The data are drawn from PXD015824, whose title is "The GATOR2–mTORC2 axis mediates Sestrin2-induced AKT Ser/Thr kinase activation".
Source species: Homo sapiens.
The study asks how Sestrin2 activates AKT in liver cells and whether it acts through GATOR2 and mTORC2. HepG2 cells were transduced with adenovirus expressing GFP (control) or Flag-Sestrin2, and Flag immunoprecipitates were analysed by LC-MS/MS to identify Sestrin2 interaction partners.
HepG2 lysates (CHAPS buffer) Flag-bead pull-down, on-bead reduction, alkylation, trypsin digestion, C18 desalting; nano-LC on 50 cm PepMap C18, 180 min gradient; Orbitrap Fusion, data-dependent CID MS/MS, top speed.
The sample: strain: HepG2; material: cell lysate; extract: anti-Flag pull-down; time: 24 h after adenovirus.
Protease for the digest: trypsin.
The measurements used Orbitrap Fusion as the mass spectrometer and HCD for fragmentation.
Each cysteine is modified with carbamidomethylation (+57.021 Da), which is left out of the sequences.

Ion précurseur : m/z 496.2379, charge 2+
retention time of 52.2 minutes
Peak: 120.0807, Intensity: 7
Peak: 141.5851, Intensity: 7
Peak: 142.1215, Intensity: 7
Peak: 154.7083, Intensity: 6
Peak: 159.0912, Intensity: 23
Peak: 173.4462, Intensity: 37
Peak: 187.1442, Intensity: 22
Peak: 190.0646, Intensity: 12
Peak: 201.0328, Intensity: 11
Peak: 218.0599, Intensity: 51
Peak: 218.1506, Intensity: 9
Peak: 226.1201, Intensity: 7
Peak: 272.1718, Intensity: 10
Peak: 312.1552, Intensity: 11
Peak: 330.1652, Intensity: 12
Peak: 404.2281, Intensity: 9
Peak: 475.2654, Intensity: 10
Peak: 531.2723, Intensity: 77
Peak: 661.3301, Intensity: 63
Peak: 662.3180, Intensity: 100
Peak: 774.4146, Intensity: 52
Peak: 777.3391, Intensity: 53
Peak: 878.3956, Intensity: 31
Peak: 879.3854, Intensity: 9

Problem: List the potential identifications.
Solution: GCIGEAWAK
Confidence in the match: 0.99

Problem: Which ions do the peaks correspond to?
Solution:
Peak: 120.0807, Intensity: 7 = n/a
Peak: 141.5851, Intensity: 7 = n/a
Peak: 142.1215, Intensity: 7 = n/a
Peak: 154.7083, Intensity: 6 = n/a
Peak: 159.0912, Intensity: 23 = immonium W
Peak: 173.4462, Intensity: 37 = n/a
Peak: 187.1442, Intensity: 22 = n/a
Peak: 190.0646, Intensity: 12 = a(2)
Peak: 201.0328, Intensity: 11 = n/a
Peak: 218.0599, Intensity: 51 = b(2)
Peak: 218.1506, Intensity: 9 = y(2)
Peak: 226.1201, Intensity: 7 = n/a
Peak: 272.1718, Intensity: 10 = n/a
Peak: 312.1552, Intensity: 11 = n/a
Peak: 330.1652, Intensity: 12 = n/a
Peak: 404.2281, Intensity: 9 = y(3)
Peak: 475.2654, Intensity: 10 = y(4)
Peak: 531.2723, Intensity: 77 = n/a
Peak: 661.3301, Intensity: 63 = y(6)
Peak: 662.3180, Intensity: 100 = n/a
Peak: 774.4146, Intensity: 52 = y(7)
Peak: 777.3391, Intensity: 53 = n/a
Peak: 878.3956, Intensity: 31 = n/a
Peak: 879.3854, Intensity: 9 = n/a

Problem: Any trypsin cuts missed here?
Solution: Missed cleavages: none.

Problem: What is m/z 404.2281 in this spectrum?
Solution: m/z 404.2281 is due to y(3), that is, the last 3 residues (WAK), charge 1+.